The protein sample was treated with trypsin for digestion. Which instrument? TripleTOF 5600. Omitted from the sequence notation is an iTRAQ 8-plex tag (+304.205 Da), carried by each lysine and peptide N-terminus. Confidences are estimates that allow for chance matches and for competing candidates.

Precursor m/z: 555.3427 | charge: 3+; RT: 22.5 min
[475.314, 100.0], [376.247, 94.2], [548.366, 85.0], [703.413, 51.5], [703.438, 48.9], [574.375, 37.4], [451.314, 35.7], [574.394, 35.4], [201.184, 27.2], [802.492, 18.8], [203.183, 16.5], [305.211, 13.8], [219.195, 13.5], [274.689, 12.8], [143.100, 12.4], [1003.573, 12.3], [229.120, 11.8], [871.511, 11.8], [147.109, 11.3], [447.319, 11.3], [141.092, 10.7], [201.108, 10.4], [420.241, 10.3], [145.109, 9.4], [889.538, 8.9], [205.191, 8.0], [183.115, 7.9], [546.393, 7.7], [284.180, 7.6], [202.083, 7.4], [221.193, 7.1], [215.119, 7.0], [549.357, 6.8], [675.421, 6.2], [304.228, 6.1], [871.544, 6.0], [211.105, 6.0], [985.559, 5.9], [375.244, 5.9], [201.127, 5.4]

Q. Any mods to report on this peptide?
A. No modification to report.

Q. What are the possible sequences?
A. {"AVVEVSNLPK": "99%"}

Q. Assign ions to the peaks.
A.
VE-CO internal	201.127
SN internal	202.083
VE-H2O internal	211.105
VE internal	229.120
y2²⁺	274.689
whole tag	305.211
b1	376.247
a2	447.319
y1	451.314
b2	475.314
a3	546.393
y2	548.366
b3	574.394
b4	703.438
b5	802.492
b6-H2O	871.511
b6	889.538
b7-H2O	985.559
b7	1003.573

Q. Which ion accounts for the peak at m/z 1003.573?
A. m/z 1003.573 represents b7, namely the first 7 residues (AVVEVSN), charge 1+.

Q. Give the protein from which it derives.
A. Deaminase (TEU_09675, A0A097QVT1), residues 107 to 116.

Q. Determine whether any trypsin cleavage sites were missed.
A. None present.